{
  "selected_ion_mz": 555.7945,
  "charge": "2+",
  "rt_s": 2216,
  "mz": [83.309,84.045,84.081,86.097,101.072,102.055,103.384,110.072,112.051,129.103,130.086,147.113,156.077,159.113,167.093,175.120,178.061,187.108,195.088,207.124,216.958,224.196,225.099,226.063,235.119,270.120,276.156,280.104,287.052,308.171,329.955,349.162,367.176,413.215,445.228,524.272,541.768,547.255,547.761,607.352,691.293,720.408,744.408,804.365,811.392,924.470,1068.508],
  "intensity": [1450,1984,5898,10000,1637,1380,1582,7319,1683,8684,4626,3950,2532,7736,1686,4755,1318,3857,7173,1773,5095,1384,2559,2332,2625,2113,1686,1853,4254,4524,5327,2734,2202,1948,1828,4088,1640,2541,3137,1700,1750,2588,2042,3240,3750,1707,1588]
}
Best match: SVIGHLHPHGG - 99%
Elemental formula: C49H75N17O13
Monoisotopic mass: 1109.5730 Da
Intensity explained: 34%
Cleavages seen: 5 of 10
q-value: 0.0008
Protein: Isocitrate dehydrogenase [NAD] subunit, mitochondrial (Idh3b, Q91VA7)
Position in protein: 374-384
Observed mass: 1109.574 Da
Order taken from the database: S1-V2, G4-L6, H9-G11
Peak labels: 86.097 [Imm-L/I], 159.113 [a2], 110.072 [Imm-H], 308.171 [internal IGH], 187.108 [b2], 811.392 [y8], 349.162 [y4-H2O], 367.176 [y4], 270.120 [y3], 744.408 [b7], 445.228 [internal GHLH], 924.470 [y9], 607.352 [b6]

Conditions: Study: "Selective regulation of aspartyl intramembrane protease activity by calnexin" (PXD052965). This one is from Mus musculus. Sample details: material: testis; treatment: immunoprecipitation with anti-SPPL2c beads; extract: 0.5% DDM lysate, on-bead tryptic digest. The protease here was trypsin. Spectra from Q Exactive HF.